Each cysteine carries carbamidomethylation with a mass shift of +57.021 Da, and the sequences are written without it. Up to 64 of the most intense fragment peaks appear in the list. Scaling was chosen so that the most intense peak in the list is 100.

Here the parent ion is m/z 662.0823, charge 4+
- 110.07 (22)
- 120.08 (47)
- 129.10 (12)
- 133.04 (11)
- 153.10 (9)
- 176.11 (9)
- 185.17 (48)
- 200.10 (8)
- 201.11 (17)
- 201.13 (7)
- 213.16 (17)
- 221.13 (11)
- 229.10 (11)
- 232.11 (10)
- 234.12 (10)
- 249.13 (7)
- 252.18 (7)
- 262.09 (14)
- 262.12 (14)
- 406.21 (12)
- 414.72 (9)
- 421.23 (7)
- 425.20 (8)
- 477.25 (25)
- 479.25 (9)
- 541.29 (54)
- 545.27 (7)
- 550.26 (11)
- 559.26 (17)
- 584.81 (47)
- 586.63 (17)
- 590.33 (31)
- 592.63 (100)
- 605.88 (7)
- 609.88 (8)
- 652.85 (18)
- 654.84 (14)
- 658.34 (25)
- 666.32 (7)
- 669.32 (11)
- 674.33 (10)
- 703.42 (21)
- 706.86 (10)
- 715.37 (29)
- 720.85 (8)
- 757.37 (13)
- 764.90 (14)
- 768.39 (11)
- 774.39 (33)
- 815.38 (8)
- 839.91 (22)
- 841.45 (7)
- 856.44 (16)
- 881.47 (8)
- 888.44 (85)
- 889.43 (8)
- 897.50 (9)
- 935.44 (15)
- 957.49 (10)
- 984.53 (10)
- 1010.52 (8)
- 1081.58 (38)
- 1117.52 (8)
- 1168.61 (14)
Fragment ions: 406.21 (y4), 477.25 (y5 +A), 590.33 (y6 +L), 703.42 (y7 +L), 897.50 (y9 +GH), 984.53 (y10 +S), 1081.58 (y11 +P), 541.29 (y11(2+)), 1168.61 (y12 +S), 584.81 (y12(2+)), 658.34 (y13(2+) +F), 715.37 (y14(2+) +N), 764.90 (y15(2+) +V), 249.13 (b2 +FT), 757.37 (b7), 856.44 (b8 +V), 957.49 (b9 +T), 479.25 (b9(2+)), 1117.52 (b10 +C), 559.26 (b10(2+)), 706.86 (y14-17(2+)), 550.26 (b10-18(2+)), 221.13 (a2), 201.13 (int(VT)), 234.12 (int(NF-28)), 262.09 (int(TC)), 262.12 (int(NF)), 110.07 (imm(H)), 120.08 (imm(F)), 133.04 (imm(C(cam)))
Peptide call: FTGHKDAVTCVNFSPSGHLLASGSR
Confidence in the match: 99%
Competing matches: none found
Species: Homo sapiens
Residues the ladder does not order: F1-T2, G3-A7, G17-H18, S22-R25

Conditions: The sample comes from Homo sapiens. The sample: extract: whole proteome; method: triplex SILAC (light/medium/heavy), basic reversed-phase fractionation, Q Exactive; silac mix: light DMSO, medium lenalidomide 1 uM, heavy lenalidomide 10 uM; fraction: 18. The proteins were cleaved with trypsin. Fragmentation: HCD.